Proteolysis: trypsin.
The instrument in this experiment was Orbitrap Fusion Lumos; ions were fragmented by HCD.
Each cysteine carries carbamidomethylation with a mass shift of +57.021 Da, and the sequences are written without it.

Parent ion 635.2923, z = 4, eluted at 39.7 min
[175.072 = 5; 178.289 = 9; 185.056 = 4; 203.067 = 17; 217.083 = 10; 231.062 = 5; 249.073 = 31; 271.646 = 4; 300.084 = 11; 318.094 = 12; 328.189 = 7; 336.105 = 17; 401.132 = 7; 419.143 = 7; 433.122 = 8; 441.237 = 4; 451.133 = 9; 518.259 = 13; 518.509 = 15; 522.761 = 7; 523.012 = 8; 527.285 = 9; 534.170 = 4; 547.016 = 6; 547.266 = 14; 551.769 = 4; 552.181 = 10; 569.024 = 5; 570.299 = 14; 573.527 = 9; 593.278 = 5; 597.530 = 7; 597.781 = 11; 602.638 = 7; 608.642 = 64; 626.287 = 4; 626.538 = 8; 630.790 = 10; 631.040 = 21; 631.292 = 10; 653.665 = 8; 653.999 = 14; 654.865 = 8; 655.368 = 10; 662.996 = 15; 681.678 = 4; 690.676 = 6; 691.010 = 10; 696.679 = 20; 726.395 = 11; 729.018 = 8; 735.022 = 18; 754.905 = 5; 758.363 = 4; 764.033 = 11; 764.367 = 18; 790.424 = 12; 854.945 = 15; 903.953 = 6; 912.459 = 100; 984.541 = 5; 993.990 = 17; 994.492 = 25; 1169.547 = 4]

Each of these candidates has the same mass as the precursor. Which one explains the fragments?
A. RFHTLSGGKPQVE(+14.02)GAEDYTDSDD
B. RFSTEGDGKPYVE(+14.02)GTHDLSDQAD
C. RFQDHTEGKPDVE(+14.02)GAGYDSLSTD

Candidate A. Totals of matched b and y ions: 23 for A, 0 for B and 1 for C.

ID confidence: fairly confident
Ions assigned: b17(2+) 912.459, b17(3+) 608.642, y2 249.073, b18(2+)+i 994.492, p-NH3(4+) 631.040, b19(3+) 696.679, b20(3+) 735.022, b21(3+)+i 764.367, y3 336.105, b18(2+) 993.990, internal-DS 203.067, b18(3+) 662.996, b16(2+) 854.945, b16(3+) 570.299, b15(2+) 790.424, y3-H2O 318.094, b13(2+) 726.395, b21(3+) 764.033, b5 655.368, internal-TD 217.083, y5 552.181, p-NH3(4+)+i 631.292, p-H2O(4+) 630.790, y4 451.133, b15(3+) 527.285, y4-H2O 433.122, b12(2+) 654.865, b5(2+) 328.189, internal-TDSD 419.143, b17-NH3(2+) 903.953, y2-H2O 231.062, b9 984.541, b14(2+) 754.905, internal-DS-CO 175.072, y5-H2O 534.170, b3 441.237, b4(2+) 271.646, internal-DS-H2O 185.056